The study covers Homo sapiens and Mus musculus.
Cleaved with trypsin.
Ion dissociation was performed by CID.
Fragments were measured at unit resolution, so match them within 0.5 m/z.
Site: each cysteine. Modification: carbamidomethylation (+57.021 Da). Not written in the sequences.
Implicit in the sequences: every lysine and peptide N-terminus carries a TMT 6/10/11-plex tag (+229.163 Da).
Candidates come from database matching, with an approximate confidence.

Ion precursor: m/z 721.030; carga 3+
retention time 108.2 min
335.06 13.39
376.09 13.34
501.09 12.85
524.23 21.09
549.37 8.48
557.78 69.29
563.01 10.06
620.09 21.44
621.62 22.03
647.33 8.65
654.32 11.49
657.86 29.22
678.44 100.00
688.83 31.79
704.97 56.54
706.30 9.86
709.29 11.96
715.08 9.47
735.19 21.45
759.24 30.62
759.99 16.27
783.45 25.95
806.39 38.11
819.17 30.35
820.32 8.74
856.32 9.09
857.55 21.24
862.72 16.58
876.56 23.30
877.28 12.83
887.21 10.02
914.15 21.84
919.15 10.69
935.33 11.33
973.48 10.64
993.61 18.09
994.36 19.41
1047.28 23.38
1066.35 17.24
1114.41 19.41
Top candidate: DATEIQNIQIADGDICR
ID confidence: 99%
Alternatives: n/a
Theoretical neutral mass: 2160.0684 Da; Matched intensity: 61%; Bond coverage: 11 of 16; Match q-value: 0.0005; Measured neutral mass: 2160.068 Da; Residues the ladder does not order: D1-I5, N7-I8
Ions assigned: 335.06 (y2), 524.23 (y9^2), 557.78 (b8^2), 563.01 (y4), 620.09 (y5), 621.62 (b9^2), 678.44 (b10^2), 704.97 (b11-18^2), 715.08 (precursor-18^3), 735.19 (y6), 759.24 (b5), 806.39 (y7), 857.55 (b14^2), 887.21 (b6), 914.15 (b15^2), 919.15 (y8), 994.36 (b16^2), 1047.28 (y9), 1114.41 (b8)